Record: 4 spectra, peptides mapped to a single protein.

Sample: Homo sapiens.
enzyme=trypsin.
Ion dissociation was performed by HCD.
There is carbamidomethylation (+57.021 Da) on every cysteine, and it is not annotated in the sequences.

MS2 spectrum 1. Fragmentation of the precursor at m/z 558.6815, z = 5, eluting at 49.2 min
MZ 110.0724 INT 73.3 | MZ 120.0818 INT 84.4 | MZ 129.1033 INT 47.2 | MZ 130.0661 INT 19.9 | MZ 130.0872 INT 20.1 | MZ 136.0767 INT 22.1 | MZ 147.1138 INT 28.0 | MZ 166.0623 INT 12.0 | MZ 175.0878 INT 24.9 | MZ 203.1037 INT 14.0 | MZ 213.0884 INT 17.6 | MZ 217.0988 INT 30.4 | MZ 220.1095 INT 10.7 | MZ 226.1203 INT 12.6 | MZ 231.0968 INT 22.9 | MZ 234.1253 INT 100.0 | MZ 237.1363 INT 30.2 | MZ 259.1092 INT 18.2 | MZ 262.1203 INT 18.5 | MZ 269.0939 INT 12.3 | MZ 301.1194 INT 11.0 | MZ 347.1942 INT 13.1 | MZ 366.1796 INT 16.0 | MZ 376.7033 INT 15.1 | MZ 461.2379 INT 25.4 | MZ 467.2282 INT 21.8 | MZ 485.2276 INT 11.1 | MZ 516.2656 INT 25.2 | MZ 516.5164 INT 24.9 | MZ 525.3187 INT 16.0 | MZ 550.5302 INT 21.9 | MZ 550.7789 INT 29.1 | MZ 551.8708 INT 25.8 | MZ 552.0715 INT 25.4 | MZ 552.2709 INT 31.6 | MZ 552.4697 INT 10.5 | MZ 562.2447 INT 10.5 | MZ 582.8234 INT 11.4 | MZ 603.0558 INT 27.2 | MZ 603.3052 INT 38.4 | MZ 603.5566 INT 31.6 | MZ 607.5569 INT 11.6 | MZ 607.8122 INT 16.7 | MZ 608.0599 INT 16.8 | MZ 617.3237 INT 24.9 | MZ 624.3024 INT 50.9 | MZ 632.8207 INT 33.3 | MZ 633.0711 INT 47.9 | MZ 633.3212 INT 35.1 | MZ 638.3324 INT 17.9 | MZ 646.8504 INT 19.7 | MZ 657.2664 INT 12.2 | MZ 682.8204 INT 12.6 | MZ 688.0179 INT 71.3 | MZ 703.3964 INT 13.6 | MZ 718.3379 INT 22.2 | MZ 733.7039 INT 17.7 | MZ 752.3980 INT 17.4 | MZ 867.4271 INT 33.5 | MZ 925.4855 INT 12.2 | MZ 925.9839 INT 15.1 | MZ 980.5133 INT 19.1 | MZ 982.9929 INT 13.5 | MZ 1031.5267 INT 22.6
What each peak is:
y1: 147.1138
y3: 347.1942
y4: 461.2379
y5: 624.3024
y6: 752.3980
y6^2: 376.7033
y7: 867.4271
y8: 980.5133
y10^2: 582.8234
y11^2: 646.8504
y12^2: 703.3964
y16^2: 925.4855
y16^3: 617.3237
y17^2: 982.9929
y18^2: 1031.5267
y18^3: 688.0179
y19^3: 733.7039
b2: 262.1203
y1-18: 129.1033
y1-17: 130.0872
y11-17^2: 638.3324
a2: 234.1253
internal PD: 213.0884
internal VH: 237.1363
internal EVH: 366.1796
internal TEVH: 467.2282
internal PDYGSH: 657.2664
imm H: 110.0724
imm F: 120.0818
imm Y: 136.0767
y16^2 M+1: 925.9839
Likeliest peptide: NFTEVHPDYGSHIQALLDKYNAEK - 99%

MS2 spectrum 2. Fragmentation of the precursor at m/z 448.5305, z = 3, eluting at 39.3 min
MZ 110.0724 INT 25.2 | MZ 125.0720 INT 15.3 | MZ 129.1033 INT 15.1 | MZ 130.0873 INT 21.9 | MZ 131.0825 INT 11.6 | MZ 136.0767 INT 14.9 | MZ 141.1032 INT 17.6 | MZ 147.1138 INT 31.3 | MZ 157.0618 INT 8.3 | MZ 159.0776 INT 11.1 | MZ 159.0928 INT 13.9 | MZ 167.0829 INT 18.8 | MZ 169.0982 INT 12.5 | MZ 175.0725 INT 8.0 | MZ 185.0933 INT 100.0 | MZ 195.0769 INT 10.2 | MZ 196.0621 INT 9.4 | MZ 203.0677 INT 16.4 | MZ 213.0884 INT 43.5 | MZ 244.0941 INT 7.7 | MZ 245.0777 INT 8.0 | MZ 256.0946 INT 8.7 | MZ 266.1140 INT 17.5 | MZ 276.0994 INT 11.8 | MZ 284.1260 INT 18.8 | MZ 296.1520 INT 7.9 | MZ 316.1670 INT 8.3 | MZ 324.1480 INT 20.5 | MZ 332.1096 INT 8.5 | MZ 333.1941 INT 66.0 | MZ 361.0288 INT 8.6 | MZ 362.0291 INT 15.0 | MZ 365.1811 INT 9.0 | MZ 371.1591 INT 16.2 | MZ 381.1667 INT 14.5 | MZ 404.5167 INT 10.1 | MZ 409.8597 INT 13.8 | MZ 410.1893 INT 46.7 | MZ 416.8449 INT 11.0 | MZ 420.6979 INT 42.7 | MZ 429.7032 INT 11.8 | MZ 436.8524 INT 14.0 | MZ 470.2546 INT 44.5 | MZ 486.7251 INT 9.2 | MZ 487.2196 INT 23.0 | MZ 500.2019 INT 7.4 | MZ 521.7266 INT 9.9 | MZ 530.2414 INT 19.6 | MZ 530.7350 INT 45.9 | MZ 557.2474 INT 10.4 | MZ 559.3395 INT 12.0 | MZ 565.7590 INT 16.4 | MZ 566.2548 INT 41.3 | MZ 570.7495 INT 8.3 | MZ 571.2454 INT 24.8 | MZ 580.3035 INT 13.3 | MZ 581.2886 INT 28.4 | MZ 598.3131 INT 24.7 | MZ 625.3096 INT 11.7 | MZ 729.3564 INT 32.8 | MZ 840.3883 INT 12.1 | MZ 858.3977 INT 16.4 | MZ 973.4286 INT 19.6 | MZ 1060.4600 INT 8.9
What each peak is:
y1: 147.1138
y2: 333.1941
y3: 470.2546
y4: 598.3131
y5: 729.3564
y5^2: 365.1811
y6: 858.3977
y6^2: 429.7032
y7: 973.4286
y7^2: 487.2196
y8: 1060.4600
y8^2: 530.7350
y9^2: 566.2548
y10^3: 410.1893
b2: 213.0884
b3: 284.1260
b4: 371.1591
y1-18: 129.1033
y1-17: 130.0873
y2-17: 316.1670
y4-18: 580.3035
y4-17: 581.2886
y8-18^2: 521.7266
y9-18^2: 557.2474
b2-18: 195.0769
b3-18: 266.1140
a2: 185.0933
internal AS-28: 131.0825
internal PA-28: 141.1032
internal AS: 159.0776
internal PA: 169.0982
internal SD-28: 175.0725
internal SD: 203.0677
internal DQ(+0.98): 245.0777
internal HW-28: 296.1520
internal HW: 324.1480
internal SDQ(+0.98): 332.1096
internal PASDQ(+0.98): 500.2019
imm H: 110.0724
imm W: 159.0928
Likeliest peptide: DPASDQ(+0.98)MQHWK - 99%

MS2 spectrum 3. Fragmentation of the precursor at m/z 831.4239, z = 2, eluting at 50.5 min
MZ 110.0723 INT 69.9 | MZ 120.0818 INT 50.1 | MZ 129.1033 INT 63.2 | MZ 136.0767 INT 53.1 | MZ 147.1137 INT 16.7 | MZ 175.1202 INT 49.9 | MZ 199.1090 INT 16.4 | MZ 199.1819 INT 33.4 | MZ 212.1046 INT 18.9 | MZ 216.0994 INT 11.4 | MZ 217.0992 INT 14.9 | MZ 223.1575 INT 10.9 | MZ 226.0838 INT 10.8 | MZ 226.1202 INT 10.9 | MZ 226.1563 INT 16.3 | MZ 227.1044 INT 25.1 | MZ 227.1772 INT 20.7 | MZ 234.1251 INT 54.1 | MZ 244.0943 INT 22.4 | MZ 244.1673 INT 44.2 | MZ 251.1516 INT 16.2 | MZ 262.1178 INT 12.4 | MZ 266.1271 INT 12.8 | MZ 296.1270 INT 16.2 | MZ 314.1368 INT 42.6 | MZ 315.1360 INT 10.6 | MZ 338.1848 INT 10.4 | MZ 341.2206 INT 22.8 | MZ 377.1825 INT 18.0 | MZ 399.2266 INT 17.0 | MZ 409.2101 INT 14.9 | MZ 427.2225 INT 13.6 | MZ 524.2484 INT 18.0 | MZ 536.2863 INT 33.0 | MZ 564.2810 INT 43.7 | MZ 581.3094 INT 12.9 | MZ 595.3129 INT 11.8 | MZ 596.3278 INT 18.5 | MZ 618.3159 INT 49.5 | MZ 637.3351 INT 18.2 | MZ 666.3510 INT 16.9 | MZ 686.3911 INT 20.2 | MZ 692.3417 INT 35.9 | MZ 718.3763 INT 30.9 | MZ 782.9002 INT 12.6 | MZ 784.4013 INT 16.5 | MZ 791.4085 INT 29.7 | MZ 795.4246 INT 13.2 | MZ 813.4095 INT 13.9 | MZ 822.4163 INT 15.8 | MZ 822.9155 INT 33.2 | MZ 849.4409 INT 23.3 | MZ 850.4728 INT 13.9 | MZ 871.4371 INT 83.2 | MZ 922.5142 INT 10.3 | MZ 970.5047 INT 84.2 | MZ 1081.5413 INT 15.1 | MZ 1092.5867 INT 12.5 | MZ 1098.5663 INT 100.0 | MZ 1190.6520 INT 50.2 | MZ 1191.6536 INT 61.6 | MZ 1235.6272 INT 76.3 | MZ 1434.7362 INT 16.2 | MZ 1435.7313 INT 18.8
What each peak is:
y1: 175.1202
y3: 377.1825
y4: 524.2484
y5: 637.3351
y6: 784.4013
y7: 871.4371
y8: 970.5047
y9: 1098.5663
y10: 1235.6272
y10^2: 618.3159
y12: 1435.7313
y12^2: 718.3763
y13^2: 782.9002
b2: 227.1044
b3: 314.1368
b4: 427.2225
b5: 564.2810
b6: 692.3417
b7: 791.4085
y9-17: 1081.5413
y11-17^2: 666.3510
b3-18: 296.1270
b4-18: 409.2101
a2: 199.1090
a4: 399.2266
a5: 536.2863
precursor-18^2: 822.4163
precursor-17^2: 822.9155
internal LH-28: 223.1575
internal LH: 251.1516
internal HQ: 266.1271
internal SLH: 338.1848
imm H: 110.0723
imm F: 120.0818
Likeliest peptide: PESLHQVSFLFSDR - 99%

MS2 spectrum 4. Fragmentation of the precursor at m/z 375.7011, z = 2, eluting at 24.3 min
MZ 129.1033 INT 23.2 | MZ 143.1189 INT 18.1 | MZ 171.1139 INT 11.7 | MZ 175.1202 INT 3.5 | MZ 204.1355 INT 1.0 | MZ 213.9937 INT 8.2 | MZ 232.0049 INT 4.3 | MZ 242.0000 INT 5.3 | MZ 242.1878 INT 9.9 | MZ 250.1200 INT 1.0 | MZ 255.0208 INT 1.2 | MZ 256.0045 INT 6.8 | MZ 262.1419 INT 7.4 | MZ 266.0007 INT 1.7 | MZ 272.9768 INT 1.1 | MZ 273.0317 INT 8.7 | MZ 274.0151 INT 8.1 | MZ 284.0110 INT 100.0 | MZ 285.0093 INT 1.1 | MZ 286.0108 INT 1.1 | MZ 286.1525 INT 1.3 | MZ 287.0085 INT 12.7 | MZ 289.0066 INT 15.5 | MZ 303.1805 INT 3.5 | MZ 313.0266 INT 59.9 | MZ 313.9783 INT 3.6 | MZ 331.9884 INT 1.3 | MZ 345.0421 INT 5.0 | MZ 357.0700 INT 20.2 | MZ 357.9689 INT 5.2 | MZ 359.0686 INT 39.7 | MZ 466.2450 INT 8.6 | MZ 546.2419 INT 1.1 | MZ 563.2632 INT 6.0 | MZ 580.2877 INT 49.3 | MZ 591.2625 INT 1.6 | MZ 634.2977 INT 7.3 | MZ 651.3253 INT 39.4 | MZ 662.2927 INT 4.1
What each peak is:
y1: 175.1202
y2: 303.1805
y3: 466.2450
y4: 580.2877
y5: 651.3253
b2: 171.1139
y2-17: 286.1525
y4-17: 563.2632
y5-17: 634.2977
a2: 143.1189
Likeliest peptide: VANYQR - 99%

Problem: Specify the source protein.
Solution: Catalase (CAT, P04040).

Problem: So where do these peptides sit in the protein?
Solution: DPASDQMQHWK (6-16), PESLHQVSFLFSDR (190-203), VANYQR (383-388), NFTEVHPDYGSHIQALLDKYNAEK (481-504).

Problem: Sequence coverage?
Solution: They cover 10% of the protein, 55 of its 527 residues.